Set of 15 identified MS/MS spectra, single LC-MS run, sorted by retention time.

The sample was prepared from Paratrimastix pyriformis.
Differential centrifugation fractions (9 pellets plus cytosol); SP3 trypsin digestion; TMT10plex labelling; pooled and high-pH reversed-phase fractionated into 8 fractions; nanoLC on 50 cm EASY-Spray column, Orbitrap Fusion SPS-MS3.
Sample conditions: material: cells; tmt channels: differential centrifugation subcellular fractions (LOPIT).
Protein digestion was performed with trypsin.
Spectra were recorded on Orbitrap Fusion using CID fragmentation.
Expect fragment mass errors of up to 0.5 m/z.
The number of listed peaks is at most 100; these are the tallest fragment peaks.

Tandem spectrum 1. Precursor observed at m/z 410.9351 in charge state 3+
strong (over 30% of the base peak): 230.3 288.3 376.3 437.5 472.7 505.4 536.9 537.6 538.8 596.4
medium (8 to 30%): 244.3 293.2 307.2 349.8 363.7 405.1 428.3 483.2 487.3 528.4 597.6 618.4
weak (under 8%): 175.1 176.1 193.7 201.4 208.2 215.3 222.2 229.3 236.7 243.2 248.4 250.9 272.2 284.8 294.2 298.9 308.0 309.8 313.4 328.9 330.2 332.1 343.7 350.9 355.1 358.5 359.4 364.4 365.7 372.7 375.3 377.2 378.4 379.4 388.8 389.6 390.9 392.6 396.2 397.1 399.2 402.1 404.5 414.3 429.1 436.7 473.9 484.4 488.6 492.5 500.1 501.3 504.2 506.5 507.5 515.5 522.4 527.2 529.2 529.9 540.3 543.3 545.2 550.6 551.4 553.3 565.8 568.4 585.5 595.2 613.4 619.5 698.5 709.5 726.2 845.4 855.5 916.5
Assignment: [TMT6plex]-RGGLLEK[TMT6plex]
How sure: 95%
Runners-up: none in contention
Modified residues: a TMT 6/10/11-plex tag on the N-terminus and a TMT 6/10/11-plex tag on K7
Calculated monoisotopic mass: 1229.7862 Da
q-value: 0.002
Protein match: Short chain dehydrogenase (PAPYR_3278, A0ABQ8UN79)
Fragment assignments: 376.3 y1+, 505.4 y2+, 618.4 y3+, 613.4 b4+, 307.2 b4++, 363.7 b5++, 428.3 b6++, 487.3 y2-H2O+, 483.2 b3-NH3+, 405.1 parent-H2O+++, 377.2 y1+ M+1, 484.4 b3-NH3+ M+1, 506.5 y2+ M+1, 619.5 y3+ M+1

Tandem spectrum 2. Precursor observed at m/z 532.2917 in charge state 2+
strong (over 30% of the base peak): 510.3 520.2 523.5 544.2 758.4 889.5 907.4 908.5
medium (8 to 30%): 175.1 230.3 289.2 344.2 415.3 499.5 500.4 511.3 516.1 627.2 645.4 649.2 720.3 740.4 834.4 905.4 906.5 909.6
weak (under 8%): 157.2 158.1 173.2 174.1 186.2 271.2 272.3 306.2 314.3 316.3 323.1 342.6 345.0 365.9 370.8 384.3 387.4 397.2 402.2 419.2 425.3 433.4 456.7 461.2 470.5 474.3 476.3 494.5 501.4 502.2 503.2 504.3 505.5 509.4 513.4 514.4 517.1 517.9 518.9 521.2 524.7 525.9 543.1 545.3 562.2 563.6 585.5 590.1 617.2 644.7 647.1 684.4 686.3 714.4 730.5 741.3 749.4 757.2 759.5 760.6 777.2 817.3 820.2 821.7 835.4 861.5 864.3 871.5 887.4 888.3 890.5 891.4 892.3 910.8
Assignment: [TMT6plex]-NAETLMR
How sure: 99%
Runners-up: none in contention
Modified residues: a TMT 6/10/11-plex tag on the N-terminus
Calculated monoisotopic mass: 1062.5695 Da
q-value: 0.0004
Fragment assignments: 175.1 y1+, 306.2 y2+, 419.2 y3+, 520.2 y4+, 649.2 y5+, 720.3 y6+, 344.2 b1+, 415.3 b2+, 544.2 b3+, 645.4 b4+, 758.4 b5+, 889.5 b6+, 158.1 y1-NH3+, 402.2 y3-NH3+, 740.4 b5-H2O+, 730.5 a5+, 861.5 a6+, 523.5 parent-H2O++, 521.2 y4+ M+1, 545.3 b3+ M+1, 759.5 b5+ M+1, 890.5 b6+ M+1

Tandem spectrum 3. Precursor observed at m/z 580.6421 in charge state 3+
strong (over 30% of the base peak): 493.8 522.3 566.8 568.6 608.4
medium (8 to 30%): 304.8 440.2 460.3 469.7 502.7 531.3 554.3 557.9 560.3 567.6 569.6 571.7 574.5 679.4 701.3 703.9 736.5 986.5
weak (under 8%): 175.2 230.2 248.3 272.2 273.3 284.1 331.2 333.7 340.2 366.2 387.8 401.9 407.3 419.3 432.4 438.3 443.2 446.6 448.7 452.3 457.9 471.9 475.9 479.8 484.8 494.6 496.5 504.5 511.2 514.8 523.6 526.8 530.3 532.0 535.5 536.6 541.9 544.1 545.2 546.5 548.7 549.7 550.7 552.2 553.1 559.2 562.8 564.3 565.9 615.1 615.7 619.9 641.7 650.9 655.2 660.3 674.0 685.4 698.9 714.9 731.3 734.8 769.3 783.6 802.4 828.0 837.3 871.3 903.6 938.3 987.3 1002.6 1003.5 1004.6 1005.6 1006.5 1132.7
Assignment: [TMT6plex]-EETAAATTGAPAPAPR
How sure: 99%
Runners-up: none in contention
Modified residues: a TMT 6/10/11-plex tag on the N-terminus
Calculated monoisotopic mass: 1738.9053 Da
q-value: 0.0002
Protein match: Hyaluronan/mRNA-binding protein domain-containing protein (PAPYR_10430, A0ABQ8U5Z8)
Fragment assignments: 175.2 y1+, 272.2 y2+, 440.2 y4+, 608.4 y6+, 304.8 y6++, 679.4 y7+, 736.5 y8+, 419.3 y9++, 469.7 y10++, 802.4 b6+, 502.7 b8++, 531.3 b9++, 1132.7 b10+, 566.8 b10++, 986.5 b8-H2O+, 493.8 b8-H2O++, 522.3 b9-H2O++, 557.9 b10-H2O++, 460.3 a2+

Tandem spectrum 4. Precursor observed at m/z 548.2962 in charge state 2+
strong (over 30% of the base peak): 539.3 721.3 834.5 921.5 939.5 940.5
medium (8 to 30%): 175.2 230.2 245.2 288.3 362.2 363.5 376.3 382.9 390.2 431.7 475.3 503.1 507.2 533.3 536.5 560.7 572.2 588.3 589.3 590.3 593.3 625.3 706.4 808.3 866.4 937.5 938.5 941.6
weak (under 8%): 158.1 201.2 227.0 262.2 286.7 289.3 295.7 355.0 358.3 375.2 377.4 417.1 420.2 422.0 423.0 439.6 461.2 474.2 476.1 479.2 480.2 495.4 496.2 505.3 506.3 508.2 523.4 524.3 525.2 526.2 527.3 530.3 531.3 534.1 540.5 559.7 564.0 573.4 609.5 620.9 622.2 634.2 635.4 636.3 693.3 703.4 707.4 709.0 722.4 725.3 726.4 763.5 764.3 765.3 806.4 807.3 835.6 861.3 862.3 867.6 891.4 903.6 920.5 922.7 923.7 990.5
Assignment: [TMT6plex]-C[Carbamidomethyl]ISMISR
How sure: 99%
Runners-up: none in contention
Modified residues: a TMT 6/10/11-plex tag on the N-terminus and carbamidomethylation on C1
Calculated monoisotopic mass: 1094.5779 Da
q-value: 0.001
Protein match: dihydropyrimidine dehydrogenase (NADP(+)) (PAPYR_7651, A0ABQ8UI72)
Fragment assignments: 175.2 y1+, 262.2 y2+, 375.2 y3+, 593.3 y5+, 706.4 y6+, 390.2 b1+, 590.3 b3+, 721.3 b4+, 834.5 b5+, 921.5 b6+, 158.1 y1-NH3+, 358.3 y3-NH3+, 288.3 y5-H2O++, 572.2 b3-H2O+, 703.4 b4-H2O+, 362.2 a1+, 475.3 a2+, 806.4 a5+, 539.3 parent-H2O++, 573.4 b3-H2O+ M+1, 707.4 y6+ M+1, 722.4 b4+ M+1, 835.6 b5+ M+1, 922.7 b6+ M+1

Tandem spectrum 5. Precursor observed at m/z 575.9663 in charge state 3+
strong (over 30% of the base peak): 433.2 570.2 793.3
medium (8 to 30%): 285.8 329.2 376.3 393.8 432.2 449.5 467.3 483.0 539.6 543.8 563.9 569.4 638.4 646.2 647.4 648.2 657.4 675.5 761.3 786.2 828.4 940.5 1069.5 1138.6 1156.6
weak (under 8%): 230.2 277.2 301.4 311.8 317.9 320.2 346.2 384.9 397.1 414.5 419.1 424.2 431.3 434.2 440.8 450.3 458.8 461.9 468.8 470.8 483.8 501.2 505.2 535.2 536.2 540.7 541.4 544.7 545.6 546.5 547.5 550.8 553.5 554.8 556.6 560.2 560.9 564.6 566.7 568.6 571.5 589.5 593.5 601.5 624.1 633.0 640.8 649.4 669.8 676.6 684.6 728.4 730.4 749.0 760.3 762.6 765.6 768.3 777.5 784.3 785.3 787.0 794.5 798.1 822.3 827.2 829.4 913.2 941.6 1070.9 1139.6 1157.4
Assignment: [TMT6plex]-SEEAFFESHGK[TMT6plex]
How sure: 99%
Runners-up: none in contention
Modified residues: a TMT 6/10/11-plex tag on the N-terminus and a TMT 6/10/11-plex tag on K11
Calculated monoisotopic mass: 1724.8775 Da
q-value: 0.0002
Protein match: 60S ribosomal protein L6-B (PAPYR_9642, A0ABQ8UDH0)
Fragment assignments: 376.3 y1+, 433.2 y2+, 285.8 y3++, 657.4 y4+, 329.2 y4++, 393.8 y5++, 467.3 y6++, 640.8 y9++, 646.2 b4+, 793.3 b5+, 940.5 b6+, 1069.5 b7+, 1156.6 b8+, 647.4 b9++, 638.4 b9-H2O++, 434.2 y2+ M+1, 941.6 b6+ M+1

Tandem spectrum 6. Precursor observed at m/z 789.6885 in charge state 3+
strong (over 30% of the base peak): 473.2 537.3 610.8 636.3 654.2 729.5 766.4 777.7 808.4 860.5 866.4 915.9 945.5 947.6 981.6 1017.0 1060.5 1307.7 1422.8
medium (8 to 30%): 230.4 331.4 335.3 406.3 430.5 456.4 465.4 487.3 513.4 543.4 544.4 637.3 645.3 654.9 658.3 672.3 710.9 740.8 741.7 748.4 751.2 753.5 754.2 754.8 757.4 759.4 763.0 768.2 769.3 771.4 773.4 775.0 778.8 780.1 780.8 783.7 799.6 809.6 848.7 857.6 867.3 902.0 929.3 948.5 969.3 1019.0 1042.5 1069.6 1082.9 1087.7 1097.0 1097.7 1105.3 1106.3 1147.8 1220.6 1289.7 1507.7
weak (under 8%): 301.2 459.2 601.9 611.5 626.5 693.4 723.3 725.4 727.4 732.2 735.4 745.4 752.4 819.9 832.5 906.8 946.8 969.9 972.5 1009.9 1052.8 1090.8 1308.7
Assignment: [TMT6plex]-TVGGQGMSISC[Carbamidomethyl]DHGDVMAC[Carbamidomethyl]R
How sure: 99%
Runners-up: none in contention
Modified residues: a TMT 6/10/11-plex tag on the N-terminus, carbamidomethylation on C11 and carbamidomethylation on C19
Calculated monoisotopic mass: 2366.0438 Da
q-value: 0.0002
Protein match: Pyruvate:ferredoxin oxidoreductase (PAPYR_12211, A0ABQ8U3W5)
Fragment assignments: 335.3 y2+, 406.3 y3+, 537.3 y4+, 636.3 y5+, 751.2 y6+, 808.4 y7+, 945.5 y8+, 473.2 y8++, 1220.6 y10+, 610.8 y10++, 710.9 y12++, 1507.7 y13+, 819.9 y14++, 848.7 y15++, 1019.0 y19++, 331.4 b1+, 430.5 b2+, 487.3 b3+, 544.4 b4+, 672.3 b5+, 729.5 b6+, 860.5 b7+, 947.6 b8+, 1147.8 b10+, 1422.8 b12+, 780.8 b13++, 866.4 b15++, 915.9 b16++, 981.6 b17++, 1017.0 b18++, 1097.0 b19++, 601.9 y10-H2O++, 745.4 y13-H2O++, 771.4 b13-H2O++, 857.6 b15-H2O++, 972.5 b17-H2O++, 459.2 a3+, 832.5 a7+, 645.3 y11-H2O++ or b11-H2O++, 654.2 y11++ or b11++, 1042.5 b9-H2O+ or y9-H2O+, 1060.5 y9+ or b9+, 1307.7 b11+ or y11+, 637.3 y5+ M+1, 948.5 b8+ M+1

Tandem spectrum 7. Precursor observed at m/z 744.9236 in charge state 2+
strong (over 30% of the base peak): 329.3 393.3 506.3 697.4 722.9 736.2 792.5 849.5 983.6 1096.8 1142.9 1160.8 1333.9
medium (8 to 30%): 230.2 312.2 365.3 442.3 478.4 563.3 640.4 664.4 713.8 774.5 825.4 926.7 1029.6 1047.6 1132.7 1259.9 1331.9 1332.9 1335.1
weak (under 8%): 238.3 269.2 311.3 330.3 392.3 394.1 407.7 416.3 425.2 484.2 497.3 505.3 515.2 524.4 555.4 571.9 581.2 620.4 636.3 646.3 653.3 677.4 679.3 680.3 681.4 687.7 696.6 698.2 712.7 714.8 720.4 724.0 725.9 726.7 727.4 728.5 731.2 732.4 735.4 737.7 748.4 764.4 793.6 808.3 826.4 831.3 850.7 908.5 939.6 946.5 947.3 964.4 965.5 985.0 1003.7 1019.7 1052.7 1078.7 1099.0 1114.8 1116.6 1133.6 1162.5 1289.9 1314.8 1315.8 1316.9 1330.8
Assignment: [TMT6plex]-YLGTQGPTIPGR
How sure: 99%
Runners-up: none in contention
Modified residues: a TMT 6/10/11-plex tag on the N-terminus
Calculated monoisotopic mass: 1487.8299 Da
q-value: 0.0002
Protein match: urocanate hydratase (PAPYR_5116, A0ABQ8UQS3)
Fragment assignments: 329.3 y3+, 442.3 y4+, 640.4 y6+, 697.4 y7+, 825.4 y8+, 926.7 y9+, 983.6 y10+, 1096.8 y11+, 393.3 b1+, 506.3 b2+, 563.3 b3+, 664.4 b4+, 792.5 b5+, 849.5 b6+, 946.5 b7+, 1047.6 b8+, 1160.8 b9+, 1314.8 b11+, 311.3 y3-H2O+, 312.2 y3-NH3+, 908.5 y9-H2O+, 965.5 y10-H2O+, 1078.7 y11-H2O+, 646.3 b4-H2O+, 774.5 b5-H2O+, 1029.6 b8-H2O+, 365.3 a1+, 478.4 a2+, 1019.7 a8+, 1132.7 a9+, 736.2 parent-H2O++, 394.1 b1+ M+1, 698.2 y7+ M+1, 793.6 b5+ M+1, 826.4 y8+ M+1, 1315.8 b11+ M+1

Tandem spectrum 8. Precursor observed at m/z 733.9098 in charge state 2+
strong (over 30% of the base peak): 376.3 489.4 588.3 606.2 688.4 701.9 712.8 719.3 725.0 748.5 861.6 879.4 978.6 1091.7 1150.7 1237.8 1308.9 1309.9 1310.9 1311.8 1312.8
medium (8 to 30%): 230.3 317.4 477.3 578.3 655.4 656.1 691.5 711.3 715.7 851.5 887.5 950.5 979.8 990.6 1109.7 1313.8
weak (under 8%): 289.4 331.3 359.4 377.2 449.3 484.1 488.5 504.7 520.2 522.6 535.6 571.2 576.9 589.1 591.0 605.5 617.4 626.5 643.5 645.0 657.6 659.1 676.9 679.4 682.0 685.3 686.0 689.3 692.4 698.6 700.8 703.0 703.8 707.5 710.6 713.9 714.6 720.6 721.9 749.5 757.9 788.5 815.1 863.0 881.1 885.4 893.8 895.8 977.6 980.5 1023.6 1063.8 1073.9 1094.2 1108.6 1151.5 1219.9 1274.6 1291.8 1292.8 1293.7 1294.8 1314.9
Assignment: [TMT6plex]-SC[Carbamidomethyl]ELC[Carbamidomethyl]VIK[TMT6plex]
How sure: 99%
Runners-up: none in contention
Modified residues: a TMT 6/10/11-plex tag on the N-terminus, carbamidomethylation on C2, carbamidomethylation on C5 and a TMT 6/10/11-plex tag on K8
Calculated monoisotopic mass: 1465.8039 Da
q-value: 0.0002
Protein match: non-specific serine/threonine protein kinase (PAPYR_4333, A0ABQ8UPF8)
Fragment assignments: 376.3 y1+, 489.4 y2+, 748.5 y4+, 861.6 y5+, 990.6 y6+, 1150.7 y7+, 317.4 b1+, 477.3 b2+, 606.2 b3+, 719.3 b4+, 879.4 b5+, 1091.7 b7+, 449.3 a2+, 578.3 a3+, 691.5 a4+, 851.5 a5+, 950.5 a6+, 588.3 b3-H2O+ or y3+, 725.0 parent-H2O++, 377.2 y1+ M+1, 749.5 y4+ M+1

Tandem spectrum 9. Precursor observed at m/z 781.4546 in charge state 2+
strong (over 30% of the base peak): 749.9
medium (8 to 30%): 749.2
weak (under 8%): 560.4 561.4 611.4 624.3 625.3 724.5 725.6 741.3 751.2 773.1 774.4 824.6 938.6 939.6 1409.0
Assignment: [TMT6plex]-GPNLLVDM[Oxidation]TK[TMT6plex]
How sure: 90%
Runners-up: none in contention
Modified residues: a TMT 6/10/11-plex tag on the N-terminus, oxidation on M8 and a TMT 6/10/11-plex tag on K10
Calculated monoisotopic mass: 1560.8951 Da
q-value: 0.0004
Fragment assignments: 624.3 y3+, 611.4 b4+, 724.5 b5+, 938.6 b7+

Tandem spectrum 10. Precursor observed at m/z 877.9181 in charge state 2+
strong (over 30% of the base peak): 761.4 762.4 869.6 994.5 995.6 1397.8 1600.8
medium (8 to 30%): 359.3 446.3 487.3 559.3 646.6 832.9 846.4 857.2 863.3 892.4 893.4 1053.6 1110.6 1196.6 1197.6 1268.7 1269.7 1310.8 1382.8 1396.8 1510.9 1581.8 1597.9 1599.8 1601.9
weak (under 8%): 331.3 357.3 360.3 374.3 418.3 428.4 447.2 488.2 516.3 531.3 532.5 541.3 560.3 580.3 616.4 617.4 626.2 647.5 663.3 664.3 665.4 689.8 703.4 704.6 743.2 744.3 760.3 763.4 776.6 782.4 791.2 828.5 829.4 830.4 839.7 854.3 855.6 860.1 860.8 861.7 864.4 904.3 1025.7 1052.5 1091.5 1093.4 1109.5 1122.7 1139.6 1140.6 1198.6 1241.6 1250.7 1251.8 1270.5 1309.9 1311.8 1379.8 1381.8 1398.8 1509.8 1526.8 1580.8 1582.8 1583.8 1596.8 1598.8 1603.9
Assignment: [TMT6plex]-ESLSDMC[Carbamidomethyl]SELQAR
How sure: 99%
Runners-up: none in contention
Modified residues: a TMT 6/10/11-plex tag on the N-terminus and carbamidomethylation on C7
Calculated monoisotopic mass: 1753.8178 Da
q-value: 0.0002
Protein match: HECT E3 ubiquitin ligase (PAPYR_11101, A0ABQ8U8Q8)
Fragment assignments: 374.3 y3+, 487.3 y4+, 616.4 y5+, 703.4 y6+, 863.3 y7+, 994.5 y8+, 1109.5 y9+, 1196.6 y10+, 1396.8 y12+, 359.3 b1+, 446.3 b2+, 559.3 b3+, 646.6 b4+, 761.4 b5+, 892.4 b6+, 1052.5 b7+, 1139.6 b8+, 1268.7 b9+, 1381.8 b10+, 1509.8 b11+, 1580.8 b12+, 357.3 y3-NH3+, 846.4 y7-NH3+, 1091.5 y9-H2O+, 428.4 b2-H2O+, 541.3 b3-H2O+, 331.3 a1+, 418.3 a2+, 531.3 a3+, 360.3 b1+ M+1, 447.2 b2+ M+1, 488.2 y4+ M+1, 560.3 b3+ M+1, 647.5 b4+ M+1, 762.4 b5+ M+1, 864.4 y7+ M+1

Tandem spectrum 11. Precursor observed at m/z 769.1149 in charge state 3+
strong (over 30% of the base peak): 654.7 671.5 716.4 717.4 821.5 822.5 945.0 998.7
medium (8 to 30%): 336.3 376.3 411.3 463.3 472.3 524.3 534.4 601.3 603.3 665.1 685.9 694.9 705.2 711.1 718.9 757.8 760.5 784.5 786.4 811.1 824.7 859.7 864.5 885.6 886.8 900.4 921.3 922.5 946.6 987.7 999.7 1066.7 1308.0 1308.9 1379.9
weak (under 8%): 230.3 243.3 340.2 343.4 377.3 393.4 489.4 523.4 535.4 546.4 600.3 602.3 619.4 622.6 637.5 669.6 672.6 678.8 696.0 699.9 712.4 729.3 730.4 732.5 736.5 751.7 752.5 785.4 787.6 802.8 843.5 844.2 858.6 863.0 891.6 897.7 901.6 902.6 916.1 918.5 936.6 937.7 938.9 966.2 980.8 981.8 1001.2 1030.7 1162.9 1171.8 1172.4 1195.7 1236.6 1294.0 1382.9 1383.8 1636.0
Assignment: [TMT6plex]-AAVEEGVLPGGGAALLHASK[TMT6plex]
How sure: 99%
Runners-up: none in contention
Modified residues: a TMT 6/10/11-plex tag on the N-terminus and a TMT 6/10/11-plex tag on K20
Calculated monoisotopic mass: 2304.3207 Da
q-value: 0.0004
Protein match: Chaperonin 60 (PAPYR_10635, B0F464)
Fragment assignments: 376.3 y1+, 463.3 y2+, 534.4 y3+, 671.5 y4+, 336.3 y4++, 784.5 y5+, 897.7 y6+, 654.7 y12++, 711.1 y13++, 760.5 y14++, 600.3 b4+, 786.4 b6+, 885.6 b7+, 998.7 b8+, 669.6 b13++, 705.2 b14++, 886.8 b17++, 377.3 y1+ M+1, 535.4 y3+ M+1, 672.6 y4+ M+1, 785.4 y5+ M+1, 787.6 b6+ M+1, 999.7 b8+ M+1

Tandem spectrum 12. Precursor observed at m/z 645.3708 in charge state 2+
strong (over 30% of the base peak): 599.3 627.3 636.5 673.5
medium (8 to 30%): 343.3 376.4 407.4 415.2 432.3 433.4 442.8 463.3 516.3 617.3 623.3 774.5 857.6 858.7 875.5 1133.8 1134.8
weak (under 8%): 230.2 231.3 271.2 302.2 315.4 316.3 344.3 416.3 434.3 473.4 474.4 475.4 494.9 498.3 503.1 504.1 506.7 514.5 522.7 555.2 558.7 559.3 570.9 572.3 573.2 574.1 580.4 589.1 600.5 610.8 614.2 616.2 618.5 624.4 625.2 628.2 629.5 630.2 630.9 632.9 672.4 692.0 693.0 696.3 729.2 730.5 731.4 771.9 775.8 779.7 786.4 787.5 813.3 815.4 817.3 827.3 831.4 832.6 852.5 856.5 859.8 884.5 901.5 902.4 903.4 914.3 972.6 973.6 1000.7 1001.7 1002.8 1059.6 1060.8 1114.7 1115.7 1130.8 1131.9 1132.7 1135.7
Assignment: [Acetyl]-MQITTPISK[TMT6plex]
How sure: 99%
Runners-up: none in contention
Modified residues: acetylation on the N-terminus and a TMT 6/10/11-plex tag on K9
Calculated monoisotopic mass: 1288.7264 Da
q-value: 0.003
Protein match: Integral membrane protein (PAPYR_6444, A0ABQ8UJP0)
Fragment assignments: 376.4 y1+, 463.3 y2+, 673.5 y4+, 774.5 y5+, 875.5 y6+, 302.2 b2+, 415.2 b3+, 516.3 b4+, 617.3 b5+, 857.6 y6-H2O+, 498.3 b4-H2O+, 599.3 b5-H2O+, 696.3 b6-H2O+, 636.5 parent-H2O++, 416.3 b3+ M+1, 618.5 b5+ M+1

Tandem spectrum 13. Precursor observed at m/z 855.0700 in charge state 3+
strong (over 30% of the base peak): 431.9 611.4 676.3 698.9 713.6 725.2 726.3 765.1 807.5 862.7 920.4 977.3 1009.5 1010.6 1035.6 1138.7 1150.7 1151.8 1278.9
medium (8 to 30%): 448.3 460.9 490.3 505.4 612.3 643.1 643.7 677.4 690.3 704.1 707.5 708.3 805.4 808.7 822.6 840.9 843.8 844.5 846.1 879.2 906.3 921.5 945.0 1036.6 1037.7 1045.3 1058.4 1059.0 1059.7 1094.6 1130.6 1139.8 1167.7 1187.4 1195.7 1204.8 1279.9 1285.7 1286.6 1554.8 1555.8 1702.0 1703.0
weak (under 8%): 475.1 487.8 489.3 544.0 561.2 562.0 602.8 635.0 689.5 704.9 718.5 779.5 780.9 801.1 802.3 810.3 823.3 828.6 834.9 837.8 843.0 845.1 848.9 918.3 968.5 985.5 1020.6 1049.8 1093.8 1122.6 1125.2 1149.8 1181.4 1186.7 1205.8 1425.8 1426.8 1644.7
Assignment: [TMT6plex]-FLGEMIDDQFEFHNYC[Carbamidomethyl]LR
How sure: 99%
Runners-up: none in contention
Modified residues: a TMT 6/10/11-plex tag on the N-terminus and carbamidomethylation on C16
Calculated monoisotopic mass: 2562.1875 Da
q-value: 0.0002
Protein match: N-terminal acetyltransferase A complex auxiliary subunit NAA15 (PAPYR_9584, A0ABQ8UAQ7)
Fragment assignments: 448.3 y3+, 611.4 y4+, 725.2 y5+, 862.7 y6+, 431.9 y6++, 1009.5 y7+, 505.4 y7++, 1285.7 y9+, 643.7 y9++, 707.5 y10++, 765.1 y11++, 822.6 y12++, 879.2 y13++, 490.3 b2+, 676.3 b4+, 807.5 b5+, 1035.6 b7+, 1150.7 b8+, 1278.9 b9+, 1425.8 b10+, 713.6 b10++, 1554.8 b11+, 1702.0 b12+, 977.3 b14++, 1058.4 b15++, 844.5 y6-H2O+, 1049.8 b15-H2O++, 779.5 a5+, 920.4 b13++ or b6+, 1138.7 y8+ or b16++, 612.3 y4+ M+1, 677.4 b4+ M+1, 726.3 y5+ M+1, 808.7 b5+ M+1, 1010.6 y7+ M+1, 1036.6 b7+ M+1, 1151.8 b8+ M+1, 1279.9 b9+ M+1, 1555.8 b11+ M+1, 1703.0 b12+ M+1

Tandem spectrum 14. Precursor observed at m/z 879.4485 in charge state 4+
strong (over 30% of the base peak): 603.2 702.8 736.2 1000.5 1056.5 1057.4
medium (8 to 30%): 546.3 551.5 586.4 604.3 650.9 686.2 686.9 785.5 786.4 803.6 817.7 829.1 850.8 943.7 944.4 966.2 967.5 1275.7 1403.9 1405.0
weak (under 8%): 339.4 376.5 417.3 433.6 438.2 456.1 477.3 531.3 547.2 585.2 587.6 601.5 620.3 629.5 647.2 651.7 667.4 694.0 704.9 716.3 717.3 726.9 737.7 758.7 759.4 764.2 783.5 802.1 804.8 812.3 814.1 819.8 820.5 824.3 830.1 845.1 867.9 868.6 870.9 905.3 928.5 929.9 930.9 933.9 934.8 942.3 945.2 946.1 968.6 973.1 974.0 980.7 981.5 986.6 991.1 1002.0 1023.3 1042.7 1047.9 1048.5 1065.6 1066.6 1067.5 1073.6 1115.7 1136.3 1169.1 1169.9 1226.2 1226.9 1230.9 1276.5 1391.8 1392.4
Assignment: [TMT6plex]-LASHSDEMAEAVVSNDILPQLVYSLGEQNR
How sure: 99%
Runners-up: none in contention
Modified residues: a TMT 6/10/11-plex tag on the N-terminus
Calculated monoisotopic mass: 3513.7613 Da
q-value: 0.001
Protein match: Sperm-associated antigen 6 (PAPYR_1428, A0ABQ8USW8)
Fragment assignments: 417.3 y3+, 546.3 y4+, 603.2 y5+, 716.3 y6+, 803.6 y7+, 1065.6 y9+, 1403.9 y12+, 702.8 y12++, 650.9 b10++, 686.2 b11++, 736.2 b12++, 829.1 b14++, 943.7 b16++, 1056.5 b18++, 586.4 b9++ or y5-NH3+, 785.5 b13++ or y7-H2O+, 547.2 y4+ M+1, 604.3 y5+ M+1, 717.3 y6+ M+1, 804.8 y7+ M+1, 1405.0 y12+ M+1

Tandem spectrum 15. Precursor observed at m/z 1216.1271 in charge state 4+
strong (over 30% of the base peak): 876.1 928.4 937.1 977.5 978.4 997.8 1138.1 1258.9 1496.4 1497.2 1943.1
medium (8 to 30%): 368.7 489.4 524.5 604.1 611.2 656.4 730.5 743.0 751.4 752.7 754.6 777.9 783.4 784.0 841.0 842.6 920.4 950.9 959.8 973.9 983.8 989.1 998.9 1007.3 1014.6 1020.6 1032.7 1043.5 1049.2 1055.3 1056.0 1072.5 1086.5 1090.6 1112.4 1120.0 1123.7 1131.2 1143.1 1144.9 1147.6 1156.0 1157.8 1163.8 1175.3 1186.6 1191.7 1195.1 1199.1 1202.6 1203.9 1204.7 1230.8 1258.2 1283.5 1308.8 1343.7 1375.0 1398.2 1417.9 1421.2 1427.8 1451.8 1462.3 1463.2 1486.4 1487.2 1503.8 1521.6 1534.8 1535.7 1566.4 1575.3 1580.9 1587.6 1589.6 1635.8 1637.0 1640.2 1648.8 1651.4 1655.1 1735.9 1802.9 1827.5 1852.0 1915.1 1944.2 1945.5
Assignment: [TMT6plex]-VLDVDAPHALVNYIDYDTESDVDLSPSTPVMVALPEEFVK[TMT6plex]
How sure: 90%
Runners-up: none in contention
Modified residues: a TMT 6/10/11-plex tag on the N-terminus and a TMT 6/10/11-plex tag on K40
Calculated monoisotopic mass: 4860.4713 Da
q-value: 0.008
Protein match: Ribonuclease TUDOR 1 (PAPYR_394, A0ABQ8UVL2)
Fragment assignments: 751.4 y4+, 977.5 y6+, 489.4 y6++, 1090.6 y7+, 937.1 y15++, 1417.9 y24++, 656.4 b4+, 842.6 b6+, 1147.6 b9+, 1014.6 b16++, 1230.8 b20++, 1451.8 b24++, 1735.9 b30++, 1943.1 b34++, 1534.8 b26-H2O++, 1072.5 y7-H2O+ or b17++, 1587.6 b27++ or y12+, 978.4 y6+ M+1